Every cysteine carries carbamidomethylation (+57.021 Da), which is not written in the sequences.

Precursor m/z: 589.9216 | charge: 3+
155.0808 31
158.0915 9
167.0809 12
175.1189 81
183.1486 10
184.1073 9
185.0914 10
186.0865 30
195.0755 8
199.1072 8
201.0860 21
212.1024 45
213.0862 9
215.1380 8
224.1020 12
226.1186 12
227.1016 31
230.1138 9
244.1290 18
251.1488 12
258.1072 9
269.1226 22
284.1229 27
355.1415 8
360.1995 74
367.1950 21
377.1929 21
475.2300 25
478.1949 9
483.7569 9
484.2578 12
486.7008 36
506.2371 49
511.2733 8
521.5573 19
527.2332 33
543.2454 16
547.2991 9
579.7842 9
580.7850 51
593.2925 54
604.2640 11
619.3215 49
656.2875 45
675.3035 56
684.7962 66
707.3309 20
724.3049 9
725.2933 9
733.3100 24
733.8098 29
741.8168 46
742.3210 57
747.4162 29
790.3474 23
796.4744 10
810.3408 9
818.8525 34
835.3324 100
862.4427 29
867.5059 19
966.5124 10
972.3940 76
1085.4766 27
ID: MGPNGPELHCAEDANR
Estimated confidence: secure
Runners-up: -
Modifications: only the fixed ones
Elemental formula: C70H110N24O26S2
Calculated mass: 1766.7465 Da
Precursor mass error: -2.0 ppm
Bonds covered: 13 of 15
Source protein: tRNA-specific 2-thiouridylase MnmA (mnmA, Q5LST9)
Protein positions: 145-160
Residues whose order the peaks leave open: P6-E7, A14-N15
Interpreted peaks:
155.0808 31 int(GP)
158.0915 9 y1-NH3
167.0809 12 unassigned
175.1189 81 y1
183.1486 10 unassigned
184.1073 9 int(PN-CO)
185.0914 10 unassigned
186.0865 30 unassigned
195.0755 8 unassigned
199.1072 8 int(PE-CO)
201.0860 21 int(AE)
212.1024 45 int(PN)
213.0862 9 unassigned
215.1380 8 unassigned
224.1020 12 unassigned
226.1186 12 unassigned
227.1016 31 int(PE)
230.1138 9 unassigned
244.1290 18 unassigned
251.1488 12 int(LH)
258.1072 9 unassigned
269.1226 22 int(GPN)
284.1229 27 int(GPE)
355.1415 8 unassigned
360.1995 74 y3
367.1950 21 unassigned
377.1929 21 unassigned
475.2300 25 y4
478.1949 9 y8-NH3(2+)
483.7569 9 unassigned
484.2578 12 unassigned
486.7008 36 y8(2+)
506.2371 49 unassigned
511.2733 8 unassigned
521.5573 19 unassigned
527.2332 33 y14(3+)
543.2454 16 y9(2+)
547.2991 9 unassigned
579.7842 9 unassigned
580.7850 51 unassigned
593.2925 54 unassigned
604.2640 11 y5
619.3215 49 unassigned
656.2875 45 y11(2+)
675.3035 56 y6
684.7962 66 y12(2+)
707.3309 20 unassigned
724.3049 9 unassigned
725.2933 9 unassigned
733.3100 24 y13-NH3(2+)
733.8098 29 y13-NH3(2+) isotope
741.8168 46 y13(2+)
742.3210 57 y13(2+) isotope
747.4162 29 unassigned
790.3474 23 y14(2+)
796.4744 10 unassigned
810.3408 9 y15-NH3(2+)
818.8525 34 y15(2+)
835.3324 100 y7
862.4427 29 unassigned
867.5059 19 unassigned
966.5124 10 unassigned
972.3940 76 y8
1085.4766 27 y9
Probably mixed in: GGAEDKIEAMR (2+), giving b3 186.09, y3 377.19, y4 506.24, y5 619.32, y6 747.42, y7 862.44

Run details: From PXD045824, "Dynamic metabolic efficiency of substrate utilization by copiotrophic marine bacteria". Species listed for the study: Alteromonas macleodii and Ruegeria pomeroyi DSS-3. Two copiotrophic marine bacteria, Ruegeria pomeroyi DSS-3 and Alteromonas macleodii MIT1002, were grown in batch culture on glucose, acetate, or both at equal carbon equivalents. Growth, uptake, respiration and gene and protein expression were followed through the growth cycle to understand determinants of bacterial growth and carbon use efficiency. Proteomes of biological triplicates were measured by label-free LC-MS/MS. Sample details: strain: DSS-3; material: cells; medium: acetate. Proteolytic enzyme: trypsin. Source instrument: Orbitrap Fusion.